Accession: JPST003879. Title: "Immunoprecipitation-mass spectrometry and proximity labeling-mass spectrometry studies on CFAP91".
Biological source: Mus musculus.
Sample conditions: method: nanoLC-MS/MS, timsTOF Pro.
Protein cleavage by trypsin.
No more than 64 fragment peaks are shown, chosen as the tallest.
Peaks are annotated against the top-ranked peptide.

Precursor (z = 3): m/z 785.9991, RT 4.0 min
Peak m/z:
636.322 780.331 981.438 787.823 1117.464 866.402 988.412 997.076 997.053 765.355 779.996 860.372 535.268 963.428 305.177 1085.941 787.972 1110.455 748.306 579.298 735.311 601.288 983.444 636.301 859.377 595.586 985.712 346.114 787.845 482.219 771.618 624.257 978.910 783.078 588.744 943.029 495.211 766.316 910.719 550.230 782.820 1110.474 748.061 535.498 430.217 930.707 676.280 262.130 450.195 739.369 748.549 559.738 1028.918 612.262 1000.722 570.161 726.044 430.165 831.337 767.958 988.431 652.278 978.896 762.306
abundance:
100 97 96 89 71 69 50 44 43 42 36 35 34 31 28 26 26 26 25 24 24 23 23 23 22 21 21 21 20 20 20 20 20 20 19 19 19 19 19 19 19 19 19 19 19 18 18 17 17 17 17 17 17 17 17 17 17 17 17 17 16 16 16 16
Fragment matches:
y8-H2O^2 482.219
y4 535.268
b9-H2O^2 550.230
b5 601.288
y5 636.322
y11-NH3^2 676.280
y6 765.355
p-H2O^3 779.996
p-NH3^3 780.331
b7 859.377
y7 866.402
y8-H2O 963.428
y8 981.438
b8 988.431
y9 1110.474
b9 1117.464
Proposed sequence: SVEREEEEEEEDTETTE(+57.02)TK (55%) / SVEREEEEEEEDTETTETK(+57.02) (10%) / SVEREEEEEEEDTE(+57.02)TTETK (5%)
Measured neutral mass: 2354.975 Da